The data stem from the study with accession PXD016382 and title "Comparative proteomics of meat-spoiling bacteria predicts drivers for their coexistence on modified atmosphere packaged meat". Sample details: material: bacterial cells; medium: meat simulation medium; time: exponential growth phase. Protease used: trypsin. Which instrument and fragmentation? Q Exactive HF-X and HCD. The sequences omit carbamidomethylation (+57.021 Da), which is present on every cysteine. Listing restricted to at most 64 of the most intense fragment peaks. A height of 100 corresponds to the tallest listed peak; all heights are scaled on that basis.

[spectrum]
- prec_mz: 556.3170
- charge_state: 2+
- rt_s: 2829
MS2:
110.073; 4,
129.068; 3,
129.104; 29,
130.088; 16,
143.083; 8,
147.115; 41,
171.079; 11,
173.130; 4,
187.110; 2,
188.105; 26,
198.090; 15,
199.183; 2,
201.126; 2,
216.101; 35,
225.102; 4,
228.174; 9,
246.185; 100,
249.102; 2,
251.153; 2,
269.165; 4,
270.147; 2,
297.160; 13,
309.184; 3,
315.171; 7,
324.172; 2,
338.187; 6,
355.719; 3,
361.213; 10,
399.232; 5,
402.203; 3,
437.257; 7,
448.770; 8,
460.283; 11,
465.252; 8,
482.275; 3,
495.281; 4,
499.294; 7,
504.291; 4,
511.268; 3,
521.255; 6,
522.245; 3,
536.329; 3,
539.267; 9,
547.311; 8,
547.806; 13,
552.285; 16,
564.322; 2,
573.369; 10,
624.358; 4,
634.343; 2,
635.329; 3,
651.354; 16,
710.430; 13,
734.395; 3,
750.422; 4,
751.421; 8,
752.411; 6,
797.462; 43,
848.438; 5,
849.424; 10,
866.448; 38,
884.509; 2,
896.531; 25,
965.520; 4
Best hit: NTVSHLVDVK
ID confidence: high, 99%
Modified residues: none
Elemental formula: C48H82N14O16
Calculated monoisotopic mass: 1110.6033 Da
Precursor error: +14.5 ppm
Share of listed intensity explained: 85%
Bond coverage: 9 of 9
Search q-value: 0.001
Species: Carnobacterium maltaromaticum
Neutral mass: 1110.619 Da
Fragment matches: y2+ (246.185), y7+ (797.462), y1+ (147.115), b8+ (866.448), b2+ (216.101), y1-H2O+ (129.104), a2+ (188.105), y8+ (896.531), y1-NH3+ (130.088), b2-H2O+ (198.090), y6+ (710.430), b3-H2O+ (297.160), p-NH3++ (547.806), y4+ (460.283), y3+ (361.213), y5+ (573.369), b8-NH3+ (849.424), y2-H2O+ (228.174), b5+ (539.267), internal-HLVD (465.252), b7+ (751.421), y8++ (448.770), p-H2O++ (547.311), b3+ (315.171), y9++ (499.294), internal-VSHL (437.257), internal-SHL (338.187), b5-H2O+ (521.255), y7++ (399.232), b8-H2O+ (848.438), imm H (110.073), internal-SH (225.102), b9+ (965.520), internal-TV-CO (173.130), a5+ (511.268), b6-NH3+ (635.329), b7-NH3+ (734.395), b4+ (402.203), y6++ (355.719), internal-HL (251.153), internal-VS (187.110), internal-TV (201.126), b6-H2O+ (634.343), internal-VSH (324.172)